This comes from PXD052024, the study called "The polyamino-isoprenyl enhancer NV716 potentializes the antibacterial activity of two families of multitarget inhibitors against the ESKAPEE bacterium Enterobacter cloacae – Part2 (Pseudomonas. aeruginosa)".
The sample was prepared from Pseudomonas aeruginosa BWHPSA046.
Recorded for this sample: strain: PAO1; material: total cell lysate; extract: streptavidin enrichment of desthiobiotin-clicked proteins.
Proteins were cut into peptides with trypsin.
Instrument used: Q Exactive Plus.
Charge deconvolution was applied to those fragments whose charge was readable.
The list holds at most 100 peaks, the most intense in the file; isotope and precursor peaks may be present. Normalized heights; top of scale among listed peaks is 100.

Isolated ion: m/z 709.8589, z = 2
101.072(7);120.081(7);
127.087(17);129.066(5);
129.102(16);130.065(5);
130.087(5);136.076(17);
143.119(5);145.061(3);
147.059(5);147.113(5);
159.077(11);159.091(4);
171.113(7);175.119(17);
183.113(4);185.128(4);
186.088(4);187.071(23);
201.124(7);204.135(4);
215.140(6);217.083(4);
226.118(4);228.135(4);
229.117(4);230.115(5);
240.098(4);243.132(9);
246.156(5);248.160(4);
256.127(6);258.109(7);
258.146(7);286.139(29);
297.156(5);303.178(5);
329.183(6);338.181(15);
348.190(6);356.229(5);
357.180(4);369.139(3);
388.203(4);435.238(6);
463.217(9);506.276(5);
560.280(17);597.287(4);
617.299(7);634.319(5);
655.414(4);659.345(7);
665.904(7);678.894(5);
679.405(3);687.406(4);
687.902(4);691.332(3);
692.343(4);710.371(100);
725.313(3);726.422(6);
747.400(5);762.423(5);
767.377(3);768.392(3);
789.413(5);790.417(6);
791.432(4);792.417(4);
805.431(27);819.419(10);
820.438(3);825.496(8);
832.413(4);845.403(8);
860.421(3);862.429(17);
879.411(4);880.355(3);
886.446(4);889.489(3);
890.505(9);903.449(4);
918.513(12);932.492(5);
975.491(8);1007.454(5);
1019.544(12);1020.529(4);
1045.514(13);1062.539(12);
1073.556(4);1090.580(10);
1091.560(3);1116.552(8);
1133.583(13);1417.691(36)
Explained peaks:
147.113  y1 +K
204.135  y2 +G
348.190  y4 +GS
463.217  y5 +D
634.319  y6 +K[Carbamyl]
747.400  y7 +I
862.429  y8 +D
1062.539  y10 +SI
1133.583  y11 +A
187.071  b2 +GE
286.139  b3 +V
357.180  b4 +A
129.102  y1-H2O
130.087  y1-NH3
617.299  y6-NH3
845.403  y8-NH3
1045.514  y10-NH3
1116.552  y11-NH3
159.077  a2
258.146  a3
329.183  a4
Candidates:
#1 GEVASIDIK[Carbamyl]DGSGK (confidence 0.90)
Modified residues: carbamylation on K9 | Monoisotopic mass: 1417.7049 Da | Precursor error: -1.2 ppm | Backbone bonds with an ion: 10 of 13 | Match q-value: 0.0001 | Protein: DNA-directed RNA polymerase subunit beta (rpoB, Q51561) | Position in protein: 252-265